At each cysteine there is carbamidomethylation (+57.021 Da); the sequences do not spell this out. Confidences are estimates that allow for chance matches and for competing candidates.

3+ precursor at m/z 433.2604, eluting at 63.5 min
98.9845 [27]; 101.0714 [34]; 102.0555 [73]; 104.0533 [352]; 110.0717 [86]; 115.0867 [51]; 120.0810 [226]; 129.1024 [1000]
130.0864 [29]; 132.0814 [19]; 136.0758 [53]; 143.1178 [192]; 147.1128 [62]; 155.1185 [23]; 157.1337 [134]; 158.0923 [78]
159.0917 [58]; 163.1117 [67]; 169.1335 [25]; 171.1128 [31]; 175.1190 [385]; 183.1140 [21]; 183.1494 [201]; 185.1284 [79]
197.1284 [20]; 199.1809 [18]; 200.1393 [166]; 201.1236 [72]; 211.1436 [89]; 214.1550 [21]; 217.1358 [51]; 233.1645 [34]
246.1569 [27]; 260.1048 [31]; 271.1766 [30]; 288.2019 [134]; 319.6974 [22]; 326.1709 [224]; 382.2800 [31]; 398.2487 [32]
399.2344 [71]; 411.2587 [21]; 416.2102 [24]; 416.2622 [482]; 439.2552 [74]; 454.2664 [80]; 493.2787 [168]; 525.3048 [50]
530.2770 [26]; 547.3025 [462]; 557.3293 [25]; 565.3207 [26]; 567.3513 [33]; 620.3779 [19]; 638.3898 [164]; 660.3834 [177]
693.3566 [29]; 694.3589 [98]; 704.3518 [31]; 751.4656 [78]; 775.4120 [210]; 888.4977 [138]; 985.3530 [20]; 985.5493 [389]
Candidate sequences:
1. IAKPLDLMQLR | 0.99
Chemical formula: C58H104N16O15S; Precursor error: +0.5 ppm; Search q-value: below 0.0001; Species: Myxococcus xanthus; Neutral mass: 1296.759 Da; Order not shown by the fragments: I1-A2
Fragment annotation:
101.07: imm. Q
104.05: imm. M
157.13: a2+
158.09: y1-NH3+
175.12: y1+
183.15: internal PL-CO
185.13: b2+
197.13: b4-NH3++
200.14: internal AK
211.14: internal PL
260.10: internal MQ
271.18: y2-NH3+
288.20: y2+
319.70: b6++
326.17: internal PLD
398.25: y3-H2O+
399.23: y3-NH3+
416.26: y3+
439.26: internal PLDL
454.27: internal KPLD
493.28: y8++
530.28: y4-NH3+
547.30: y4+
557.33: y9++
620.38: b6-H2O+
638.39: b6+
660.38: y5+
751.47: b7+
775.41: y6+
888.50: y7+
985.55: y8+

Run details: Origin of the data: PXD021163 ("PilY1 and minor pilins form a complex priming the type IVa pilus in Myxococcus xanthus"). Sampled organism(s): Myxococcus xanthus DK 1622. Cells lysed in 2% SLS at 95 °C, reduced (TCEP), alkylated (iodoacetamide), acetone precipitated, trypsin digested, C18 desalted; nanoLC C18 120 min gradient on Q Exactive Plus, data-dependent MS/MS, label-free quantification (iBAQ). Proteolysis: trypsin.